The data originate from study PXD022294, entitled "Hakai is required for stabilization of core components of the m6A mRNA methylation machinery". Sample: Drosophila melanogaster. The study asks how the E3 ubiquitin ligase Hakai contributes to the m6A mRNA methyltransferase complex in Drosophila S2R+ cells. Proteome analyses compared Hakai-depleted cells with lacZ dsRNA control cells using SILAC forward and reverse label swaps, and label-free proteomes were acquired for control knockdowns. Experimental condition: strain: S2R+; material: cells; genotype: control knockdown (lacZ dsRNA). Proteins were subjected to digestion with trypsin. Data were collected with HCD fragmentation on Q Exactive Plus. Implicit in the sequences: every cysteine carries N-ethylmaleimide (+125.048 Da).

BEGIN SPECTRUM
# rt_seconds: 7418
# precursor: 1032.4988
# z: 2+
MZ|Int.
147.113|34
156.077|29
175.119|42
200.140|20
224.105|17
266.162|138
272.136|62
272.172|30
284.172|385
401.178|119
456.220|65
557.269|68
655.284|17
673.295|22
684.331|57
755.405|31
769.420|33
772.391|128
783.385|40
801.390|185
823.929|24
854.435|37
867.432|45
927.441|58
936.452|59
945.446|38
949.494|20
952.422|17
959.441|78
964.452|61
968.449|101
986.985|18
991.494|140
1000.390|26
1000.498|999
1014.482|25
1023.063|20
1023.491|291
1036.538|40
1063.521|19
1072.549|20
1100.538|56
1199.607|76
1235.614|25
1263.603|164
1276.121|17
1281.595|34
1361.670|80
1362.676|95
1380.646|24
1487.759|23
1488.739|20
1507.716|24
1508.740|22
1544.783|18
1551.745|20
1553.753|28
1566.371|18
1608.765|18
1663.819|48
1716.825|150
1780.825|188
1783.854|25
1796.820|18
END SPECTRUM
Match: RDEPSVVAM(ox)VYPFTGDHK
Certainty: very strong
Not ruled out: none in contention
Mods: oxidation on M9 | Chemical formula: C91H138N24O29S | Precursor mass error: +2.3 ppm | Explained intensity: 73% | Bonds covered: 12 of 17 | Observed mass: 2062.983 Da | Order not shown by the fragments: R1-D2, P4-V6, P12-F13, G15-D16
Fragment matches: 147.11 y1; 266.16 y2-H2O; 272.14 b2; 284.17 y2; 401.18 b3; 456.22 y4; 557.27 y5; 655.28 internal PFTGDH; 684.33 b6; 801.39 y7; 854.44 b8; 945.45 y17-H2O(2+); 959.44 b17(2+); 964.45 y8; 1000.50 prec-CH4SO(2+); 1023.49 prec-H2O(2+); 1036.54 b10-CH4SO; 1063.52 y9; 1072.55 a10; 1100.54 b10; 1199.61 b11-CH4SO; 1235.61 a11; 1263.60 b11; 1281.60 y11; 1507.72 b13; 1544.78 b14-CH4SO; 1608.77 b14; 1663.82 y15; 1716.83 b16-CH4SO; 1780.83 b16